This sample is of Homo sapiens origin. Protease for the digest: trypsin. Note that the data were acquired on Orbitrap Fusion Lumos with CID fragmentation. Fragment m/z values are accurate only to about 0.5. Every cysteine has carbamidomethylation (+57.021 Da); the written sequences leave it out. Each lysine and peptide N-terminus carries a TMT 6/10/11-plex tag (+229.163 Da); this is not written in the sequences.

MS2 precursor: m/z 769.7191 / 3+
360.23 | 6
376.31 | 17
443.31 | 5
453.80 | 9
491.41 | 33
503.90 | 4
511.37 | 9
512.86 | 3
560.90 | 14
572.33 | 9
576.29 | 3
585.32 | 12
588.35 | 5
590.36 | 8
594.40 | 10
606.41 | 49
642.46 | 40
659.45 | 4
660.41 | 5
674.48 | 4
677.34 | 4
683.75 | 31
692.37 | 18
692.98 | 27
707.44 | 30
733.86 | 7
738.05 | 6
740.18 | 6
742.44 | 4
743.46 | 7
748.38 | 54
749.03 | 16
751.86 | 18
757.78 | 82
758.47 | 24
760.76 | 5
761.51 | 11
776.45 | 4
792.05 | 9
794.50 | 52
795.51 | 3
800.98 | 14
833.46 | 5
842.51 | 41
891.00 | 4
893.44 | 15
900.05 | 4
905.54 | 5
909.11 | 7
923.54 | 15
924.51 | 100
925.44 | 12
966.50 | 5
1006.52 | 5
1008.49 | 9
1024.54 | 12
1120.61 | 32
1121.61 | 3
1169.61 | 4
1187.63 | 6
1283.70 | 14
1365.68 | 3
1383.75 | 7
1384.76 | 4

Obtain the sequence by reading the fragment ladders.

Precursor neutral mass is 2306.135 Da (m/z 769.7191, charge state 3+).

The y-ion series, read from the C-terminus, with a start of 19.018 (water plus a proton):
y1 376.31: +357.29 = K(+229.16)
y2 491.41: +115.10 = D
y3 606.41: +115.00 = D
y4 707.44: +101.03 = T
y5 794.50: +87.06 = S
y6 923.54: +129.04 = E
y7 1024.54: +101.00 = T
y8 1187.63: +163.09 = Y
y10 1383.75: +196.12 = a gap, perhaps P + V
Spacing between the final y ion and MH+: 923.39 = a gap (residues unknown)

Reading from the N-terminal end, the b series starts at a proton (1.007):
b? 660.41: +659.40 = a gap (residues unknown)
b? 761.51: +101.10 = T
b? 924.51: +163.00 = Y
b? 1120.61: +196.10 = a gap, perhaps P + V
b? 1283.70: +163.09 = Y
b? 1384.76: +101.06 = T

Partial sequence: [gap 659.40]TY[gap 196.10]YTESTDDK.

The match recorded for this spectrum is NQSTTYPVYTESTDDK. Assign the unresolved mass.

- (+229.16)-NQST: calculated 659.344, observed 659.40
- PV: calculated 196.121, observed 196.10
Total: 2306.132 Da calculated, 2306.135 Da from the precursor.

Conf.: 0.99
Annotation:
* 376.31 = y1
* 491.41 = y2
* 511.37 = b7++
* 512.86 = y7++
* 560.90 = b8++
* 585.32 = y8-H2O++
* 588.35 = y3-H2O
* 594.40 = y8++
* 606.41 = y3
* 642.46 = b9++
* 660.41 = b4
* 692.37 = y10++
* 707.44 = y4
* 743.46 = b5-H2O
* 748.38 = b11-H2O++
* 757.78 = b11++
* 761.51 = b5
* 776.45 = y5-H2O
* 792.05 = b12-H2O++
* 794.50 = y5
* 795.51 = y5 M+1
* 800.98 = b12++
* 842.51 = b13-H2O++
* 900.05 = b14-H2O++
* 905.54 = y6-H2O
* 909.11 = b14++
* 923.54 = y6
* 924.51 = b6
* 925.44 = b6 M+1
* 966.50 = b15++
* 1006.52 = y7-H2O
* 1024.54 = y7
* 1120.61 = b8
* 1121.61 = b8 M+1
* 1169.61 = y8-H2O
* 1187.63 = y8
* 1283.70 = b9
* 1365.68 = y10-H2O
* 1383.75 = y10
* 1384.76 = b10